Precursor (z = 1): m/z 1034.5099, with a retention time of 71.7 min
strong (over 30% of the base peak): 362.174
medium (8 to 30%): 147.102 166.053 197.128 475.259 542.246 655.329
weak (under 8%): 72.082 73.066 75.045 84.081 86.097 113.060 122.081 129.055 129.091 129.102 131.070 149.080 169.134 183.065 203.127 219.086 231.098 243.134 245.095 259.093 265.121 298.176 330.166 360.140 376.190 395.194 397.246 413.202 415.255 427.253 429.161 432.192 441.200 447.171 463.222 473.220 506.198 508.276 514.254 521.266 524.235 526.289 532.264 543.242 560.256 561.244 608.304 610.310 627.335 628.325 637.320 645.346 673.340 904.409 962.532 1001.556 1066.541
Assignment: TEESLLPVM[+15.9949]
Confidence: almost certain
Also possible: n/a
Calculated mass: 1033.5002 Da; Error: +2.4 ppm; Explained intensity: 62%; Backbone bonds with an ion: 7 of 8; Residues whose order the peaks leave open: T1-E2
Marked peaks:
362.174 → y3
475.259 → y4
166.053 → y1
542.246 → b5-H2O
655.329 → b6-H2O
197.128 → int PV
560.256 → b5
86.097 → immonium L/I
673.340 → b6
360.140 → b3
265.121 → y2
169.134 → int PV-CO
532.264 → a5
645.346 → a6
298.176 → y3-CH4SO
447.171 → b4
231.098 → b2
429.161 → b4-H2O
330.166 → int ESL
72.082 → immonium V
259.093 → int EE

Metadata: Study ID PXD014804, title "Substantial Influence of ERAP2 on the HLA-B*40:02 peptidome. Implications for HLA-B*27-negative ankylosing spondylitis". Species sampled: Homo sapiens. HLA class I peptides immunopurified from 1x10^9 cells with W6/32 antibody, eluted with 1% TFA, 5 kDa filtered; Reprosil C18-Aqua capillary column, 180 min 7-40% acetonitrile gradient, Q Exactive Plus data-dependent MS/MS. The sample: strain: HMy2.C1R transfected with HLA-B*40:02; material: B lymphoblastoid cells; extract: HLA class I-bound peptides (W6/32 immunoaffinity, acid elution). The workflow contained no protease digestion step. The data were collected using HCD fragmentation.